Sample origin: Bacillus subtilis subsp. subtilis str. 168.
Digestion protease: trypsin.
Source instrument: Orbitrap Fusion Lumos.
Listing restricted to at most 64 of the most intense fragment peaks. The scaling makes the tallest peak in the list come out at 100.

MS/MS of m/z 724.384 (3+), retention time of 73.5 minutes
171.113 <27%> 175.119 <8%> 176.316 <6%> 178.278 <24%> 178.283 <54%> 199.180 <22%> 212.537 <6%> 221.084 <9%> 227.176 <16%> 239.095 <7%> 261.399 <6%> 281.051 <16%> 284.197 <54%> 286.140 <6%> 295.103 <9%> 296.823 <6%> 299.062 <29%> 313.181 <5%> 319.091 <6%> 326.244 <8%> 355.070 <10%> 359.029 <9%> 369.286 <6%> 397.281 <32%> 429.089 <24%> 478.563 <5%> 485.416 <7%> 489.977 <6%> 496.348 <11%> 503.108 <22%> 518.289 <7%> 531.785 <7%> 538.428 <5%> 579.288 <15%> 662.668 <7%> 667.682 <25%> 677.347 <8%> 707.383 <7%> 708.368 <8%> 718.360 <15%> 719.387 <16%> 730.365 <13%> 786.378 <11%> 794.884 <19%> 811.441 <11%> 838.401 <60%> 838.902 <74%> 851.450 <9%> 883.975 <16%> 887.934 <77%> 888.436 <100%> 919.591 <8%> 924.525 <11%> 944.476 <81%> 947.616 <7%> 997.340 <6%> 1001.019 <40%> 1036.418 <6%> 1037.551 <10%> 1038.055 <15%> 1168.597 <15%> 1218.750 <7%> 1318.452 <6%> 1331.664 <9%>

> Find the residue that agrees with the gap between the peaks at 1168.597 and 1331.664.
The gap amounts to 163.067; the matching residue is tyrosine (Y) at residue mass 163.063.

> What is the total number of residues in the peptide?
The peptide is 19 residues long.

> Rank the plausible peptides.
AVIIVSEQYDEISDAILHR
Match confidence: 0.99

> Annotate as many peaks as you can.
888.44 y15^2 13C | 944.48 y16^2 | 887.93 y15^2 | 838.90 y14^2 13C | 838.40 y14^2 | 284.20 b3 | 1001.02 y17^2 | 397.28 b4 | 171.11 b2 | 667.68 y17^3 | 199.18 int(II-28) | 794.88 y13^2 | 227.18 int(II) | 1168.60 y10 | 730.37 y12^2 | 786.38 y13-17^2 | 496.35 b5 | 924.53 y8 | 811.44 y7 | 1331.66 y11 | 175.12 y1 | 326.24 int(VII) | 707.38 y6-17 | 369.29 a4